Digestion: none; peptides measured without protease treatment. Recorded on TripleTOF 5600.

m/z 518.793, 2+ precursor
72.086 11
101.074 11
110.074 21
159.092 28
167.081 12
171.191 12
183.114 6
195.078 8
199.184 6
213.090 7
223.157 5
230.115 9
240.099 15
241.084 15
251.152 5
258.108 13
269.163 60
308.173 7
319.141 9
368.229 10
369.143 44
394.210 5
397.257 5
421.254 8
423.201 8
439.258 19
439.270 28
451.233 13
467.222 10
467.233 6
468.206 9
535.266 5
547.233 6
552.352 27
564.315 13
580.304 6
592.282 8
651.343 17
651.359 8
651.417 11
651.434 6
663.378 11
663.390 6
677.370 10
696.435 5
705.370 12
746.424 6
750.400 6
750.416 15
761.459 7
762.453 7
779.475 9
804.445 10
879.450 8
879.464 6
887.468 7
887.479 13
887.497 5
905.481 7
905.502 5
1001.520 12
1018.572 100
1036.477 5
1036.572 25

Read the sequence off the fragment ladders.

Neutral mass 1035.571 Da (precursor m/z 518.793, 2+).

The y-ion series, read from the C-terminus, with a start of 19.018 (water plus a proton):
y2 269.163: +250.145 = possibly H + L/I
y3 368.229: +99.066 = V
y4 439.270: +71.041 = A
y5 552.352: +113.082 = L/I
y6 651.417: +99.065 = V
y7 779.475: +128.058 = Q
Whole peptide (MH+) minus the last y ion: 257.10 = possibly A + W, or E + Q

The b ions, taken from the N-terminus, build up from a proton (1.007):
b2 258.108: +257.101 = possibly A + W, or E + Q
b(n) 905.481: +647.373 = a gap (residues unknown)
MH+ - H2O - last b ion: 113.09 = L/I

Joining the ladders at b 905.481 and y 269.163: 137.06 = H

Together the steps give <gap 257.101>QVLAVHL, with each open stretch written as its mass. Leu and Ile weigh the same, so both are written L.

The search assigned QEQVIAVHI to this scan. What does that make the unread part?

- QE: calculated 257.101, observed 257.101
The whole peptide comes to 1035.571 Da, against 1035.571 measured.

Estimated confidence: near certain, 99%
Peaks accounted for: 269.163 y2 +HI; 368.229 y3 +V; 439.270 y4 +A; 552.352 y5 +I; 651.417 y6 +V; 779.475 y7 +Q; 258.108 b2 +QE; 905.481 b8; 251.152 y2-H2O; 421.254 y4-H2O; 762.453 y7-NH3; 240.099 b2-H2O; 241.084 b2-NH3; 369.143 b3-NH3; 467.222 b4-H2O; 468.206 b4-NH3; 580.304 b5-H2O; 651.343 b6-H2O; 750.416 b7-H2O; 887.468 b8-H2O; 230.115 a2; 1036.572 p; 308.173 int(AVH)